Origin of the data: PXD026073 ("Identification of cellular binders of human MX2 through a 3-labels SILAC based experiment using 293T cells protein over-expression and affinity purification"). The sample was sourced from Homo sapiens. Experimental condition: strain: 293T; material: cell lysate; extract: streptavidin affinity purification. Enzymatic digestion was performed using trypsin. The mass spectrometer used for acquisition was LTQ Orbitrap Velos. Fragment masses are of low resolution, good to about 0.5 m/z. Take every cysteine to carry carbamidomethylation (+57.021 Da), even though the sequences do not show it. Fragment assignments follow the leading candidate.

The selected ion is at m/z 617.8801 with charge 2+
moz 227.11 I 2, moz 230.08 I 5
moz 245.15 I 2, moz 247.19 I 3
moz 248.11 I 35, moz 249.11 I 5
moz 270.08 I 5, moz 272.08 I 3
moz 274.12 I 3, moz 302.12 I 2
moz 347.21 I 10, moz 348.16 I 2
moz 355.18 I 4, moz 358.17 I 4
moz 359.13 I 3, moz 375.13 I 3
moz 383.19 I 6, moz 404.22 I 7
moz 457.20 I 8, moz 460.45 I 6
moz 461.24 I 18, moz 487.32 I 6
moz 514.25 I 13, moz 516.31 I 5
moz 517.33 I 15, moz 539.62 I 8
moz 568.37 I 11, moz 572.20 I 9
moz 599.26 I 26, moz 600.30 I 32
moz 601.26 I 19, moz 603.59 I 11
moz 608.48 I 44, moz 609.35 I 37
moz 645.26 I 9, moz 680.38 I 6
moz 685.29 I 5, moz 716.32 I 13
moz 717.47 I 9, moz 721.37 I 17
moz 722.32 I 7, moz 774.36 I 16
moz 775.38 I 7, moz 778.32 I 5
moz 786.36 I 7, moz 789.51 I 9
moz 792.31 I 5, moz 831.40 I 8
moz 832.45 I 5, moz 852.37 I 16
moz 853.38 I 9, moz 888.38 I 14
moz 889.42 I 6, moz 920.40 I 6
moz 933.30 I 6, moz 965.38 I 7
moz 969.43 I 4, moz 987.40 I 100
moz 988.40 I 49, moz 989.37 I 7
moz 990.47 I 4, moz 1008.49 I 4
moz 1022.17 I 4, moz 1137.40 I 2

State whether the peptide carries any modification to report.
Yes, it has a SILAC label on K12.

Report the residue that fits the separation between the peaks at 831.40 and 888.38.
That is a gap of 56.98, so it matches glycine (G) (residue mass 57.02).

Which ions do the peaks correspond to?
248.11 [y2 +PK[+4.0251]], 347.21 [y3 +V], 404.22 [y4 +G], 461.24 [y5 +G], 721.37 [y7 +LF], 852.37 [y8 +M], 539.62 [y10++ +LL], 270.08 [b3 +GVL], 383.19 [b4 +L], 514.25 [b5 +M], 774.36 [b7 +LF], 831.40 [b8 +G], 888.38 [b9 +G], 987.40 [b10 +V], 230.08 [y2-H2O], 969.43 [b10-H2O], 355.18 [a4], 722.32 [y7 isotope], 775.38 [b7 isotope], 832.45 [b8 isotope], 853.38 [y8 isotope], 889.42 [b9 isotope], 988.40 [b10 isotope]

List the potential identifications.
GVLLMLFGGVPK[+4.0251] (confidence 0.99)

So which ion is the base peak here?
You are looking at b10 at m/z 987.40, which corresponds to the first 10 residues (GVLLMLFGGV), charge 1+.

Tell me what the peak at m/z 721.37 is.
The ion observed at m/z 721.37 is y7. It represents the last 7 residues (LFGGVPK), charge 1+.